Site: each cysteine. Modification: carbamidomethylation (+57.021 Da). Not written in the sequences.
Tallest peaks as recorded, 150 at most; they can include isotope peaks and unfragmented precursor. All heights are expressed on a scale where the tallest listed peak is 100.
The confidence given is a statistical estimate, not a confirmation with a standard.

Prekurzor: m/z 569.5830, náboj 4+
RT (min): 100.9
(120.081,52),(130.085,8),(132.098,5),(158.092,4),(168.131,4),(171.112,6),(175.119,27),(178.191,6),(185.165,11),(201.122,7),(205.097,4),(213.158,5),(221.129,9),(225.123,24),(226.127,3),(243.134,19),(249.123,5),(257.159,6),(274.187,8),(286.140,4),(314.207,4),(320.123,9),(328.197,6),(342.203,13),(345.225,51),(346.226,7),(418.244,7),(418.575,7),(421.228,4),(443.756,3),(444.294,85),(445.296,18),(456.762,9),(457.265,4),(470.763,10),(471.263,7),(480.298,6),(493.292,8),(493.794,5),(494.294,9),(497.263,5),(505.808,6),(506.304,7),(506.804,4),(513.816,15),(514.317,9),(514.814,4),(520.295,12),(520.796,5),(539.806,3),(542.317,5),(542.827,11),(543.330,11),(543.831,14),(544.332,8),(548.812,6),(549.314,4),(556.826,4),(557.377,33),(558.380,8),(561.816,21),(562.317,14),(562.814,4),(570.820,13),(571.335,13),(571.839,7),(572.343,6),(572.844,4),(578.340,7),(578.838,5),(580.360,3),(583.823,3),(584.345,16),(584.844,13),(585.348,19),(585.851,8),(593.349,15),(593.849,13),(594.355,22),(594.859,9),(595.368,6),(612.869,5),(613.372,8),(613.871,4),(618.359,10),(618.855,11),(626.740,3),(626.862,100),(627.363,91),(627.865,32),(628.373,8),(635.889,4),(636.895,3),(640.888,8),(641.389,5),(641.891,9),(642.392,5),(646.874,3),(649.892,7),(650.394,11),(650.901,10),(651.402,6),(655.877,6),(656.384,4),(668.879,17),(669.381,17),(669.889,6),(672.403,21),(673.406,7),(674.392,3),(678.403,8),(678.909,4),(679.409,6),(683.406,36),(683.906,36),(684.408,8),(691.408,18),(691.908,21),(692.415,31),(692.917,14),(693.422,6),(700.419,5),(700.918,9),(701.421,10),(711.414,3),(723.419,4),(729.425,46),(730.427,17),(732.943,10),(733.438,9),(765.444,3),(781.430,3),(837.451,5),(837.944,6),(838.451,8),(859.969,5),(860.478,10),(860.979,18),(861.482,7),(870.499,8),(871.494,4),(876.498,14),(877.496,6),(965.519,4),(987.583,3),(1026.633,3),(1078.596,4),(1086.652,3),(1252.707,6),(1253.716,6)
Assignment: [+28.0313]-EIK[+28.0313]DGK[+28.0313]MVVTLTFGDIVAVR (confidence 90%)
PTMs: dimethylation on the N-terminus, dimethylation on K3 and dimethylation on K6
Elemental formula: C104H179N25O29S
Calculated mass: 2274.3021 Da
Explained intensity: 43%
Cleavages seen: 14 of 19
Source protein: Fatty acid-binding protein, brain (Fabp7, P51880)
Location: 108-127
Species: Mus musculus
Order taken from the database: E1-D4, G5-M7
Marked peaks: 120.081 F immonium; 130.085 a1; 158.092 y1-NH3; 175.119 y1; 257.159 y2-NH3; 274.187 y2; 286.140 int GDI; 314.207 int VTL; 320.123 int FGD; 328.197 y3-NH3; 345.225 y3; 346.226 y3 13C; 443.756 b7²⁺; 444.294 y4; 445.296 y4 13C; 493.292 b8²⁺; 493.794 b8²⁺ 13C; 542.317 b4; 542.827 b9²⁺; 543.330 b9²⁺ 13C; 543.831 b9²⁺ 13C2; 544.332 b9²⁺ 13C3; 557.377 y5; 558.380 y5 13C; 584.345 b10-H2O²⁺; 584.844 b10-H2O²⁺ 13C; 593.349 b10²⁺; 593.849 b10²⁺ 13C; 640.888 b11-H2O²⁺; 641.389 b11-H2O²⁺ 13C; 649.892 b11²⁺; 672.403 y6; 673.406 y6 13C; 691.408 b12-H2O²⁺; 691.908 b12-NH3²⁺; 692.415 b12-NH3²⁺ 13C; 692.917 b12-NH3²⁺ 13C2; 693.422 b12-NH3²⁺ 13C3; 700.419 b12²⁺; 700.918 b12²⁺ 13C; 701.421 b12²⁺ 13C2; 711.414 y7-H2O; 729.425 y7; 730.427 y7 13C; 765.444 b13-NH3²⁺; 859.969 b15²⁺; 860.478 b15²⁺ 13C; 860.979 b15²⁺ 13C2; 861.482 b15²⁺ 13C3; 876.498 y8; 877.496 y8 13C

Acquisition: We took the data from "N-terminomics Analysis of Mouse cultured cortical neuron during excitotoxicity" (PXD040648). Source species: Mus musculus. The study asks which neuronal proteins are proteolytically processed during glutamate-induced excitotoxicity, using N-terminomics (TAILS) on cultured mouse cortical neurons. Untreated neurons and neurons treated with 100 µM glutamate, with or without 20 µM calpeptin, for 30 or 240 min were differentially dimethyl-labelled and combined 1:1, in three biological replicates. These runs appear to be fractions of a calpeptin plus glutamate, 240 min, replicate 3 mix. The sample: strain: C57BL/6; material: primary cortical neurons (embryonic, 7 days in vitro); medium: neurobasal medium with B27; extract: N-terminal peptide enrichment (TAILS); fraction: fraction 2. Enzyme used for proteolysis: trypsin. Instrument: LTQ Orbitrap (fragmentation by HCD).